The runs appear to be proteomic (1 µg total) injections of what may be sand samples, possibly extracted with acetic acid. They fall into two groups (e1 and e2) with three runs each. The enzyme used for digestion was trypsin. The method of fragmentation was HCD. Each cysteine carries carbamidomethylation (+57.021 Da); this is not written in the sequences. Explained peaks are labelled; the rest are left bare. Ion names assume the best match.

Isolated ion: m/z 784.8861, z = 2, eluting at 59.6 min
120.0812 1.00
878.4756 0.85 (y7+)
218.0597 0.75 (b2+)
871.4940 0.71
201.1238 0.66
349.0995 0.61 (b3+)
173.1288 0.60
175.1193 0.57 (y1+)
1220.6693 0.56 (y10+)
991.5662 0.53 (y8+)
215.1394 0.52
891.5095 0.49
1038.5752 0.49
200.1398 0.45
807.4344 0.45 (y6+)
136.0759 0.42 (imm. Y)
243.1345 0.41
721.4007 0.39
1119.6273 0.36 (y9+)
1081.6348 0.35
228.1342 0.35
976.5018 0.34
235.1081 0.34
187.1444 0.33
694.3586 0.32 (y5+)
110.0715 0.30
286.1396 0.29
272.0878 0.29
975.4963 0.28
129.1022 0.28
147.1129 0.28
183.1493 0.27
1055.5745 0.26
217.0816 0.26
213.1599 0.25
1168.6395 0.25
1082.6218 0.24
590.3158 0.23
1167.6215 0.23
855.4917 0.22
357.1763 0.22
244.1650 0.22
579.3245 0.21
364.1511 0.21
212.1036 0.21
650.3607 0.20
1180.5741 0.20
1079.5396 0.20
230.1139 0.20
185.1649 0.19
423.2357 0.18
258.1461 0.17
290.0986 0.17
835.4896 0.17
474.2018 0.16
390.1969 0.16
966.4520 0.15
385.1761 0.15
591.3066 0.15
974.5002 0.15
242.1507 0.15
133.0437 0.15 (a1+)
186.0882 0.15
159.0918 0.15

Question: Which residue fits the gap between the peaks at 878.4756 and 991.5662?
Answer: The spacing comes out at 113.0906. That corresponds to leucine or isoleucine (L/I), residue mass 113.0841.

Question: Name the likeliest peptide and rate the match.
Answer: CGMTQLALNYIER [0.99]

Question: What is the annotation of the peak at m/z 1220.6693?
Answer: The signal at m/z 1220.6693 corresponds to y10+, namely the last 10 residues (TQLALNYIER), charge 1+.